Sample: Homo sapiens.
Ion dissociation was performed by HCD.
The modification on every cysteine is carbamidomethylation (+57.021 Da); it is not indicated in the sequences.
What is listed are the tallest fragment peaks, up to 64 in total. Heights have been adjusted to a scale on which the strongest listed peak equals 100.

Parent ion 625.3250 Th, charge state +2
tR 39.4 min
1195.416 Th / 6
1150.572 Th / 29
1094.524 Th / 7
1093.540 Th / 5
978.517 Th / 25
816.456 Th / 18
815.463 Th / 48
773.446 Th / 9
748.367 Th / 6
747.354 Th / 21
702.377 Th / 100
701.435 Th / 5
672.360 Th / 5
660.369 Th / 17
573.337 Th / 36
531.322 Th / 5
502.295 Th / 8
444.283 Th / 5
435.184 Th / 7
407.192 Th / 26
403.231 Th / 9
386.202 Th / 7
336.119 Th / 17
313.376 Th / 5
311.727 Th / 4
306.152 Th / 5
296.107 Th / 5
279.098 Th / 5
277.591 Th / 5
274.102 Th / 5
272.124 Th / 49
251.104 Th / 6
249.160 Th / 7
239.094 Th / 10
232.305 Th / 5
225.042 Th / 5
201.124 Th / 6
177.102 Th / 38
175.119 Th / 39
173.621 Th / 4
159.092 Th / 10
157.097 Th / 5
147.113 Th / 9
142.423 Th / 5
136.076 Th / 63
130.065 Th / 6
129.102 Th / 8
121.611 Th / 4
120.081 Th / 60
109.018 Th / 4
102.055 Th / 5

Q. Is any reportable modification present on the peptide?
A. Modifications to report: none.

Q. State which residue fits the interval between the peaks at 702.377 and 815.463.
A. A gap of 113.086 fits leucine or isoleucine (L/I), residue mass 113.084.

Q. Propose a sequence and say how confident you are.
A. {"VGDYIEAVLDR": "99%"}

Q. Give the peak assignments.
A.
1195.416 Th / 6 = none
1150.572 Th / 29 = y10
1094.524 Th / 7 = none
1093.540 Th / 5 = y9
978.517 Th / 25 = y8
816.456 Th / 18 = none
815.463 Th / 48 = y7
773.446 Th / 9 = none
748.367 Th / 6 = none
747.354 Th / 21 = none
702.377 Th / 100 = y6
701.435 Th / 5 = none
672.360 Th / 5 = none
660.369 Th / 17 = none
573.337 Th / 36 = y5
531.322 Th / 5 = none
502.295 Th / 8 = y4
444.283 Th / 5 = none
435.184 Th / 7 = b4
407.192 Th / 26 = a4
403.231 Th / 9 = y3
386.202 Th / 7 = y3-NH3
336.119 Th / 17 = int. GDY
313.376 Th / 5 = none
311.727 Th / 4 = none
306.152 Th / 5 = none
296.107 Th / 5 = none
279.098 Th / 5 = int. DY
277.591 Th / 5 = none
274.102 Th / 5 = none
272.124 Th / 49 = b3
251.104 Th / 6 = int. DY-CO
249.160 Th / 7 = none
239.094 Th / 10 = none
232.305 Th / 5 = none
225.042 Th / 5 = none
201.124 Th / 6 = none
177.102 Th / 38 = none
175.119 Th / 39 = y1
173.621 Th / 4 = none
159.092 Th / 10 = none
157.097 Th / 5 = b2
147.113 Th / 9 = none
142.423 Th / 5 = none
136.076 Th / 63 = immonium Y
130.065 Th / 6 = none
129.102 Th / 8 = a2
121.611 Th / 4 = none
120.081 Th / 60 = none
109.018 Th / 4 = none
102.055 Th / 5 = immonium E

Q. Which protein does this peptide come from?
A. Glycogen phosphorylase, brain form (PYGB, P11216), residues 260 to 270.

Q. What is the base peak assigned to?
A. Assignment for m/z 702.377: y6, i.e. the last 6 residues (EAVLDR), charge 1+.